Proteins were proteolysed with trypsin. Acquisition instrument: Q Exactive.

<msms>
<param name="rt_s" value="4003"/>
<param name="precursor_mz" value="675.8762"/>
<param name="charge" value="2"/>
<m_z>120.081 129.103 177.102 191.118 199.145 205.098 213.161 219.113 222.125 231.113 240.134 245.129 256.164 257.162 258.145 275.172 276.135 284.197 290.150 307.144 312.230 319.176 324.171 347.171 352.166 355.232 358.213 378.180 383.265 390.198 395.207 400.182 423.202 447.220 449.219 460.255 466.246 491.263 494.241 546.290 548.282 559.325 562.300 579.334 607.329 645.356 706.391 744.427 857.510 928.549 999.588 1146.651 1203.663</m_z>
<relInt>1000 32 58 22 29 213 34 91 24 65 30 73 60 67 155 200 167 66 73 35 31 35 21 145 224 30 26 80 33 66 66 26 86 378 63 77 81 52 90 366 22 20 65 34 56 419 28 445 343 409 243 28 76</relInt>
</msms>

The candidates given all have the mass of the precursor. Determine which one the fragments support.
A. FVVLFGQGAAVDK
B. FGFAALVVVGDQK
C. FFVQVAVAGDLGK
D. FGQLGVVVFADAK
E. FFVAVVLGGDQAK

Best fit: B

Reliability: 99%
Labelled peaks: 120.081 is imm(F), 129.103 is y1-H2O, 177.102 is a2, 191.118 is int FA-CO, 199.145 is int VV, 205.098 is b2, 213.161 is int LV, 219.113 is int FA, 256.164 is int AAL, 257.162 is y2-H2O, 258.145 is y2-NH3, 275.172 is y2, 276.135 is int GFA, 284.197 is int ALV, 290.150 is int FAA, 312.230 is int LVV, 324.171 is a3, 347.171 is int GFAA, 352.166 is b3, 355.232 is int AALV, 383.265 is int ALVV, 390.198 is y3, 395.207 is a4, 400.182 is int VGDQ, 423.202 is b4, 447.220 is y4, 466.246 is a5, 494.241 is b5, 546.290 is y5, 579.334 is a6, 607.329 is b6, 645.356 is y6, 706.391 is b7, 744.427 is y7, 857.510 is y8, 928.549 is y9, 999.588 is y10, 1146.651 is y11, 1203.663 is y12